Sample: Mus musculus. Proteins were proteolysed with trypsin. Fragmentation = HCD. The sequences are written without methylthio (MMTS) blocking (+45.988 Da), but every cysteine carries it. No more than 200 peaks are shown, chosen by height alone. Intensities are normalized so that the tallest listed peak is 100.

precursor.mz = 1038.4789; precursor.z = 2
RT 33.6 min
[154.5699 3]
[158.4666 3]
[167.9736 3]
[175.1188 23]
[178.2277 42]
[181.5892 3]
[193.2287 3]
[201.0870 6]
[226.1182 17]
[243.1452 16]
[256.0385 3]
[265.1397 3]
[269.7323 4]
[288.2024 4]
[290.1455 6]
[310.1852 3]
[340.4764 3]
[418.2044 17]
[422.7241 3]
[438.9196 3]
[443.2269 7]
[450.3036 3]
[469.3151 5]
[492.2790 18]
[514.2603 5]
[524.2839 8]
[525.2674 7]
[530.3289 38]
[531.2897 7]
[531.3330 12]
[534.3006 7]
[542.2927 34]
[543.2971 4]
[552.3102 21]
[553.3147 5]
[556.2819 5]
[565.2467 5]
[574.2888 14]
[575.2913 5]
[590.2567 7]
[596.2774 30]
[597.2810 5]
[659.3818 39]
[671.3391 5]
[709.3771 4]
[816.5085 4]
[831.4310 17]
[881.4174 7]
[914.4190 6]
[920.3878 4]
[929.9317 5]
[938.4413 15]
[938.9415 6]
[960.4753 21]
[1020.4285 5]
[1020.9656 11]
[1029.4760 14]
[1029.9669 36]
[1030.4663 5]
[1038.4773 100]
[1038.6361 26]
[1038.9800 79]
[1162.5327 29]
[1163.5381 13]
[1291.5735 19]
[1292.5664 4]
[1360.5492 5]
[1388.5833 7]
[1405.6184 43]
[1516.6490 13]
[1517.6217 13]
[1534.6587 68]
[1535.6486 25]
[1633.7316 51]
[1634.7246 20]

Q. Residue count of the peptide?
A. Number of residues: 18.

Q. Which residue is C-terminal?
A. Residue: arginine (R).

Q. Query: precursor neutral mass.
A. 2074.943 Da [(m/z − 1.00728) × 2].

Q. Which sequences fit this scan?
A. AENKVENESDEGDKIQDR
Est. probability: 0.99

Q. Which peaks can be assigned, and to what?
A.
parent²⁺ 1038.48
parent²⁺ isotope 1038.98
y13 1534.66
y14 1633.73
y12 1405.62
y5 659.38
parent-NH3²⁺ 1029.97
b5 542.29
y10 1162.53
y1 175.12
y8 960.48
y14 isotope 1634.72
y11 1291.57
y3 418.20
y7 831.43
internal NK 243.15
y16²⁺ 938.44
parent-H2O²⁺ 1029.48
y10 isotope 1163.54
y13-H2O 1516.65
y13-NH3 1517.62
b5-H2O 524.28
b4 443.23
y4 531.29
b5-NH3 525.27
y15²⁺ 881.42
y12-NH3 1388.58
b2 201.09
y2 290.15
y16²⁺ isotope 938.94
b8 914.42
y4-NH3 514.26
parent-NH3²⁺ isotope 1030.47
b6 671.34
y16-NH3²⁺ 929.93
b5 isotope 543.30
y11 isotope 1292.57

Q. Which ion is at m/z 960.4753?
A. Identity of m/z 960.4753: y8 - the last 8 residues (EGDKIQDR), charge 1+.

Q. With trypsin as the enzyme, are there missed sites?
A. Uncut after K4 and K14; total 2.

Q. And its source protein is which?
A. SWI/SNF complex subunit SMARCC1 (Smarcc1, P97496), residues 792 to 809.